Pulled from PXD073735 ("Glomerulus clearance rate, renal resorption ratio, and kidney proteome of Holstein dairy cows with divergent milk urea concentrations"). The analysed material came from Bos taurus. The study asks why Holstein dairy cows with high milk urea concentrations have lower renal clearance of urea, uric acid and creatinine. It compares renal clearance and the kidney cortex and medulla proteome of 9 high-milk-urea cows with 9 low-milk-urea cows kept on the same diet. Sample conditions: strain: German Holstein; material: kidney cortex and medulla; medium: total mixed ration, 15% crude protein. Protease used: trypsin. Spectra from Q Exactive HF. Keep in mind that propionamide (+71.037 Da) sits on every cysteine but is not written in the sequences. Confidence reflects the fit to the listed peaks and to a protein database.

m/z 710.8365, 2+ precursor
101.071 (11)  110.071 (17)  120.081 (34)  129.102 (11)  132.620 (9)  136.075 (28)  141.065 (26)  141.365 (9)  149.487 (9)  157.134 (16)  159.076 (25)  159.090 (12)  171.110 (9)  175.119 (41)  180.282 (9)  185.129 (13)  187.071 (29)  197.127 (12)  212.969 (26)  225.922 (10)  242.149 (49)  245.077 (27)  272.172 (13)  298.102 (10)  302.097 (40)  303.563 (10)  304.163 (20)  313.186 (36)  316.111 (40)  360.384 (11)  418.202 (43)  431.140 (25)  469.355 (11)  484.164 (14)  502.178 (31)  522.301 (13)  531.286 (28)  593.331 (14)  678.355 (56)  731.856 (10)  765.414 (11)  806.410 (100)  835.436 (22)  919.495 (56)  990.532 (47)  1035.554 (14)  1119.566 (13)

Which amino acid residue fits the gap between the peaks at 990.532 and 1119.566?
The step is 129.034; glutamate (E) has residue mass 129.043 and matches it.

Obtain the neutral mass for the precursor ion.
The m/z less the proton mass (1.00728), all multiplied by 2, is 1419.658 Da.

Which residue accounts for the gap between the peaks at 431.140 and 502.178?
Gap: 71.038 | Match: alanine (A) | Residue mass: 71.037

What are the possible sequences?
N[Deamidated]ADEAIQFINER
How sure: near certain, 99%
Close rivals: -

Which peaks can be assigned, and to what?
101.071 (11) [imm. Q]  110.071 (17) [unknown]  120.081 (34) [imm. F]  129.102 (11) [unknown]  132.620 (9) [unknown]  136.075 (28) [unknown]  141.065 (26) [unknown]  141.365 (9) [unknown]  149.487 (9) [unknown]  157.134 (16) [internal-AI-CO]  159.076 (25) [a(2)]  159.090 (12) [unknown]  171.110 (9) [unknown]  175.119 (41) [y(1)]  180.282 (9) [unknown]  185.129 (13) [internal-AI]  187.071 (29) [b(2)]  197.127 (12) [unknown]  212.969 (26) [unknown]  225.922 (10) [unknown]  242.149 (49) [internal-IQ]  245.077 (27) [internal-DE]  272.172 (13) [unknown]  298.102 (10) [internal-ADE-H2O]  302.097 (40) [b(3)]  303.563 (10) [unknown]  304.163 (20) [y(2)]  313.186 (36) [internal-AIQ]  316.111 (40) [internal-ADE]  360.384 (11) [unknown]  418.202 (43) [y(3)]  431.140 (25) [b(4)]  469.355 (11) [unknown]  484.164 (14) [b(5)-H2O]  502.178 (31) [b(5)]  522.301 (13) [unknown]  531.286 (28) [y(4)]  593.331 (14) [unknown]  678.355 (56) [y(5)]  731.856 (10) [unknown]  765.414 (11) [unknown]  806.410 (100) [y(6)]  835.436 (22) [unknown]  919.495 (56) [y(7)]  990.532 (47) [y(8)]  1035.554 (14) [unknown]  1119.566 (13) [y(9)]

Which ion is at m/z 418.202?
m/z 418.202 is identified as y(3), representing the last 3 residues (NER), charge 1+.

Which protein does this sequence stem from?
Aldehyde dehydrogenase family 3 member A2 (ALDH3A2, A0A3Q1LJ52), residues 389 to 400.